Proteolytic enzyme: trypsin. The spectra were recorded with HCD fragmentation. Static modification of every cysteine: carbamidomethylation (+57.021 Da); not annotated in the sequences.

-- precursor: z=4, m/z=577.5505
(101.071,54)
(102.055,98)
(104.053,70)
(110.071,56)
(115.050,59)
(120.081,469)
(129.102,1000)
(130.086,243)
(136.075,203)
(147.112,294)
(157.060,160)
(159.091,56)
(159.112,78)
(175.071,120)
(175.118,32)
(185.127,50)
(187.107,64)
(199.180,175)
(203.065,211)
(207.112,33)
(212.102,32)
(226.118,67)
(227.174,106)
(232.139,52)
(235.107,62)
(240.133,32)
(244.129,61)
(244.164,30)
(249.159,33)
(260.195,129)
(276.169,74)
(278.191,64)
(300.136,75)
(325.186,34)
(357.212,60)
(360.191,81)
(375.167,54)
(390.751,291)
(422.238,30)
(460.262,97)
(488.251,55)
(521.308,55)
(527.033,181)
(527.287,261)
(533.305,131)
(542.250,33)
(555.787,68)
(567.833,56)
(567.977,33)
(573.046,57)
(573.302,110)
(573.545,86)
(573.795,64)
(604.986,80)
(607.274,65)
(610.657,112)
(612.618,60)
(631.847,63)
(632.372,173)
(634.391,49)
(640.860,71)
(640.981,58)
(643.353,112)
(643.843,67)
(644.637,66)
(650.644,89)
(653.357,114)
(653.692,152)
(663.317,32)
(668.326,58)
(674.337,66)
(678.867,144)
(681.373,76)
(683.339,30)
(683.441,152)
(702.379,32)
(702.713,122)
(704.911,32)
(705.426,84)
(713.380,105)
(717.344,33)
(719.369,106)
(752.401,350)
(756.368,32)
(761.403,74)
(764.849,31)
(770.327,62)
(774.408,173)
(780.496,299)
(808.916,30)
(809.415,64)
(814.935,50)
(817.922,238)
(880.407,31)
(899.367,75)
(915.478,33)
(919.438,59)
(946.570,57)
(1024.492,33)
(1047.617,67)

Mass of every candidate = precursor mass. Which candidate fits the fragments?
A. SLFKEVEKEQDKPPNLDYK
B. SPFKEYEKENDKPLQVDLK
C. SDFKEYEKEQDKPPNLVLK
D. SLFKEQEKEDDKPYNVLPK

Which one? C, SDFKEYEKEQDKPPNLVLK.

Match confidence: 99%
Annotated peaks: 147.112 (y1) | 260.195 (y2) | 683.441 (y6) | 780.496 (y7) | 390.751 (y7++) | 640.860 (y11++) | 704.911 (y12++) | 915.478 (y15++) | 610.657 (y15+++) | 653.357 (y16+++) | 702.379 (y17+++) | 527.033 (y17++++) | 203.065 (b2) | 607.274 (b5) | 770.327 (b6) | 899.367 (b7) | 542.250 (b13+++) | 612.618 (b15+++) | 1024.492 (b17++) | 683.339 (b17+++) | 129.102 (y1-H2O) | 130.086 (y1-NH3) | 567.833 (y10-NH3++) | 631.847 (y11-H2O++) | 175.071 (a2) | 573.046 (prec-H2O++++) | 573.302 (prec-NH3++++) | 325.186 (PNL internal) | 422.238 (PPNL internal) | 521.308 (PPNLV internal) | 634.391 (PPNLVL internal) | 101.071 (Q immonium) | 102.055 (E immonium) | 120.081 (F immonium) | 136.075 (Y immonium) | 527.287 (y17++++ isotope) | 653.692 (y16+++ isotope)